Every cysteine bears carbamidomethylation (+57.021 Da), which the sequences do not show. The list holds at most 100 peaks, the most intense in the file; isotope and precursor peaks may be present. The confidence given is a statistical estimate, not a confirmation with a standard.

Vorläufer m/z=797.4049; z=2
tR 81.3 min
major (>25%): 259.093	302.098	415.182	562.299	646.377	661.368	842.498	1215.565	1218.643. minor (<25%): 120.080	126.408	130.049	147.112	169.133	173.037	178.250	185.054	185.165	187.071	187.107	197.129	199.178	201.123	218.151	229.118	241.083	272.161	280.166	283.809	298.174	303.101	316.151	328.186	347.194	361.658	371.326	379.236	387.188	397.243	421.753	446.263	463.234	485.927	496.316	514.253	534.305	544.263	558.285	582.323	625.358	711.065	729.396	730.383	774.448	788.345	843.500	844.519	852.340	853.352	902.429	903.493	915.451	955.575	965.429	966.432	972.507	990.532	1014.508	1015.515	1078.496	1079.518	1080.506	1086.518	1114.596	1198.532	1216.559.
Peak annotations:
130.049  y1-H2O
259.093  y2-H2O
316.151  internal SID
328.186  internal IDV
463.234  b4
534.305  a5
562.299  b5
661.368  b6
774.448  b7
903.493  b8
972.507  b9-H2O
990.532  b9
1014.508  y9-H2O
1218.643  b11
ID: PLHDVVIESIDVEE (prob. 0.85) / something else (prob. 0.15)
Formula: C70H112N16O26
Monoisotopic mass: 1592.7934 Da
Mass error: +1.2 ppm
Cleavages seen: 7 of 13
Observed mass: 1592.795 Da
Order taken from the database: P1-D4, I10-D11, V12-E14

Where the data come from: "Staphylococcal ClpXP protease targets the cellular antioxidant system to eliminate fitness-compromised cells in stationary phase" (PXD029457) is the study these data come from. The sample material stems from Staphylococcus aureus. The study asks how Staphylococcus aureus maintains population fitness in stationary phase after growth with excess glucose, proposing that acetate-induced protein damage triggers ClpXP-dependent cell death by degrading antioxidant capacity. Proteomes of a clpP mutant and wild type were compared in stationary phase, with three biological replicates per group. The proteins were cleaved with trypsin. Data acquired on Orbitrap Fusion Lumos.